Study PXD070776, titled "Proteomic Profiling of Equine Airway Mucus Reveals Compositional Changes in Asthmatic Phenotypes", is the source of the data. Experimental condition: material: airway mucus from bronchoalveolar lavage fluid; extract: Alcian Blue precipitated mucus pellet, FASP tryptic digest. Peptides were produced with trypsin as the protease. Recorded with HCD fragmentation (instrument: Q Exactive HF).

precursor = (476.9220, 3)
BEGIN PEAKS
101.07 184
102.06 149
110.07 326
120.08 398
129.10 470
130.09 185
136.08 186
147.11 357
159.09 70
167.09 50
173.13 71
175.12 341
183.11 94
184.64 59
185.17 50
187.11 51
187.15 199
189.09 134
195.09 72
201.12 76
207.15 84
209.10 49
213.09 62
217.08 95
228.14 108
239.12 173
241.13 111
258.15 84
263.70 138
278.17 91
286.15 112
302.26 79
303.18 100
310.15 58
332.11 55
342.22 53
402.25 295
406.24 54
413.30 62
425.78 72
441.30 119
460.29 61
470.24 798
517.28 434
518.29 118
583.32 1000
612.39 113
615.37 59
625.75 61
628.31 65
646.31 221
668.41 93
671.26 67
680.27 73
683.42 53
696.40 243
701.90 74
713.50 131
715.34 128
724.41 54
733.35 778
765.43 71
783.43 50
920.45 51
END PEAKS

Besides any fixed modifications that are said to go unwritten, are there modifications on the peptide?
No, there is none to report.

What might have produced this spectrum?
#1 TRPDLLSEDVQR [0.99]

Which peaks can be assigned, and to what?
101.07: Q immonium
102.06: E immonium
173.13: internal LS-CO
175.12: y1
183.11: internal LS-H2O
189.09: internal SE-CO
201.12: internal LS
213.09: internal PD
217.08: internal SE
228.14: internal VQ
241.13: b2-NH3
286.15: y2-NH3
303.18: y2
332.11: internal SED
402.25: y3
470.24: b4
517.28: y4
583.32: b5
628.31: y5-H2O
646.31: y5
668.41: a6
696.40: b6
715.34: y6-H2O
733.35: y6
765.43: b7-H2O
783.43: b7

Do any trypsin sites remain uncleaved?
None present.

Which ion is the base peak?
m/z 583.32 is b5: the first 5 residues (TRPDL), charge 1+.

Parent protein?
Rho guanine nucleotide exchange factor 1 (ARHGEF1, A0A3Q2GZS0), residues 126 to 137.

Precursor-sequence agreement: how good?
Theory gives m/z 476.9196; the error is then +5.1 ppm.